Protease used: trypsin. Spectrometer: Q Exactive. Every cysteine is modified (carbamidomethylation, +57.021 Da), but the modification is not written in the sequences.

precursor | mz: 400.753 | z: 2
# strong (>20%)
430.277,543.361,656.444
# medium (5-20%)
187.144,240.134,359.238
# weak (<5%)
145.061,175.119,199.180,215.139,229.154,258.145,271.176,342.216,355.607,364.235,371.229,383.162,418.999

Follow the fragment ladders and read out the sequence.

Precursor: m/z 400.753; charge: 2+; neutral mass: 799.491 Da.

From a start of water plus a proton (19.018), the y ions read from the C-terminal end:
y1 175.119: +156.101 = R
y3 359.238: +184.119 = a mass that would fit A + L/I
y4 430.277: +71.039 = A
y5 543.361: +113.084 = L/I
y6 656.444: +113.083 = L/I
The last y ion falls 144.05 short of MH+, which corresponds to a mass that would fit G + S

From a start of one proton (1.007), the b ions read from the N-terminal end:
b? 145.061: +144.054 = a mass that would fit G + S
b? 258.145: +113.084 = L/I
b? 371.229: +113.084 = L/I

From these steps alone: [144.054]LLA[184.119]R. L = Leu or Ile.

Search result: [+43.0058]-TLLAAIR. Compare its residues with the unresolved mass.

144.054 Da is [+43.0058]-T, whose residues add up to 144.053.
184.119 Da is AI, whose residues add up to 184.121.
Total: 799.492 Da calculated, 799.491 Da from the precursor.

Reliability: 90%
Peak assignments: 543.361 is y5, 430.277 is y4, 656.444 is y6, 359.238 is y3, 240.134 is b2-H2O, 175.119 is y1, 271.176 is y2-NH3, 342.216 is y3-NH3, 258.145 is b2, 371.229 is b3, 145.061 is b1